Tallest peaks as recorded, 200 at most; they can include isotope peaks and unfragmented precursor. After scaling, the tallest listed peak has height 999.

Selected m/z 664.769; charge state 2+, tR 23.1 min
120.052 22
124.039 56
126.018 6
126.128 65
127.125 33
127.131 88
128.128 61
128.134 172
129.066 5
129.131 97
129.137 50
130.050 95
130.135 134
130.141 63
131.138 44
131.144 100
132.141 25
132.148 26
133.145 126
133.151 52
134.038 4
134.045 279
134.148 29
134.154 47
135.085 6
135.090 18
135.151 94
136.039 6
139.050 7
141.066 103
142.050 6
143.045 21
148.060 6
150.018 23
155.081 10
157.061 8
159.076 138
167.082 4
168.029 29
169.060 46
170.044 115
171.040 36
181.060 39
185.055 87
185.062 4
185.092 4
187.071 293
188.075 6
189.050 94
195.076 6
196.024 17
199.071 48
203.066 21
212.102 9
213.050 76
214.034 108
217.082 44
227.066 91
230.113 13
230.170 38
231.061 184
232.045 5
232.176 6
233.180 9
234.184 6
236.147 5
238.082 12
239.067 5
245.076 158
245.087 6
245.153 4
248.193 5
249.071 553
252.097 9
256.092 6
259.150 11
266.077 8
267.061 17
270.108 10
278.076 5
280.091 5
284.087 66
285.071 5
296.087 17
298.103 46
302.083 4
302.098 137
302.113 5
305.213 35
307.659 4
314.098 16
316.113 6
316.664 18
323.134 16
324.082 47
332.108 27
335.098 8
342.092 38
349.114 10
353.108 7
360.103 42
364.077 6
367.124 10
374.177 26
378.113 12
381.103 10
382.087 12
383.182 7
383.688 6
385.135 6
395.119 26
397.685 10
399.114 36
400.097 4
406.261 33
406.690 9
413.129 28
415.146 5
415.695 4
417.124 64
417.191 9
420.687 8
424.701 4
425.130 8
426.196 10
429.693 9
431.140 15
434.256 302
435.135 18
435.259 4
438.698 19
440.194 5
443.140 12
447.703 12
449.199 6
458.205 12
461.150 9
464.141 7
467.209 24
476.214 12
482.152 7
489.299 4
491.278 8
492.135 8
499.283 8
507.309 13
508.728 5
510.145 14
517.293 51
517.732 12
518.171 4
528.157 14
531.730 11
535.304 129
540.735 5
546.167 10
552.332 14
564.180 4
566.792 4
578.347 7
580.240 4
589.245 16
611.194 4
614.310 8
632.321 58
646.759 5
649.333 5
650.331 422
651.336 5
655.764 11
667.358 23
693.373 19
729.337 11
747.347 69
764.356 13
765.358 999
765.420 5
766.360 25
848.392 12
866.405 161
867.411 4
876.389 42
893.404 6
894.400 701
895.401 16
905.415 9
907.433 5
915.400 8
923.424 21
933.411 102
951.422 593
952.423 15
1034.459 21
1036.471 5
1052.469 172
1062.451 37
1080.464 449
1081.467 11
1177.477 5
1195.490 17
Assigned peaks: 249.071 y2 +DD, 378.113 y3 +E, 435.135 y4 +G, 564.180 y5 +E, 434.256 b1 +[+304.2071]-E, 535.304 b2 +T, 650.331 b3 +D, 765.358 b4 +D, 894.400 b5 +E, 951.422 b6 +G, 1080.464 b7 +E, 1195.490 b8 +D, 231.061 y2-H2O, 360.103 y3-H2O, 417.124 y4-H2O, 546.167 y5-H2O, 517.293 b2-H2O, 632.321 b3-H2O, 747.347 b4-H2O, 876.389 b5-H2O, 933.411 b6-H2O, 1062.451 b7-H2O, 1177.477 b8-H2O, 406.261 a1, 507.309 a2, 866.405 a5, 923.424 a6, 1052.469 a7, 655.764 prec-H2O 2+, 159.076 internal EG-CO, 169.060 internal EG-H2O, 187.071 internal EG, 199.071 internal TD-H2O, 217.082 internal TD, 227.066 internal DE-H2O, 245.076 internal DE, 284.087 internal DEG-H2O, 298.103 internal EGE-H2O, 302.098 internal DEG, 314.098 internal TDD-H2O, 316.113 internal EGE, 332.108 internal TDD, 431.140 internal DEGE, 461.150 internal TDDE, 305.213 cleaved tag, 126.128 reporter, 127.125 reporter, 127.131 reporter, 128.128 reporter, 128.134 reporter, 129.131 reporter, 129.137 reporter, 130.135 reporter, 130.141 reporter, 131.138 reporter, 131.144 reporter, 132.141 reporter, 132.148 reporter, 133.145 reporter, 133.151 reporter, 134.148 reporter, 134.154 reporter, 135.151 reporter, 188.075 internal EG iso1, 435.259 b1 iso1, 651.336 b3 iso1, 766.360 b4 iso1, 867.411 a5 iso1, 895.401 b5 iso1, 952.423 b6 iso1, 1081.467 b7 iso1
Shortlist:
1. [+304.2071]-ETDDEGEDD | 0.99
Modifications: a TMTpro tag on the N-terminus | Elemental formula: C45[13C]7H78N10[15N]2O28 | Theoretical neutral mass: 1327.5224 Da | Share of listed intensity explained: 77% | Cleavages seen: 8 of 8 | From protein: Acidic leucine-rich nuclear phosphoprotein 32 family member B (ANP32B, Q92688) | Location: 243-251 | Taxon: Homo sapiens | Observed mass: 1327.523 Da | Stretches of unproven order: none

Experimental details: The sample under study is from Homo sapiens. Experimental condition: run type: fraction series; extract: Fe-NTA phosphopeptide enrichment; fraction: 5. The protease used was trypsin. Instrument: Orbitrap Ascend (fragmentation by HCD).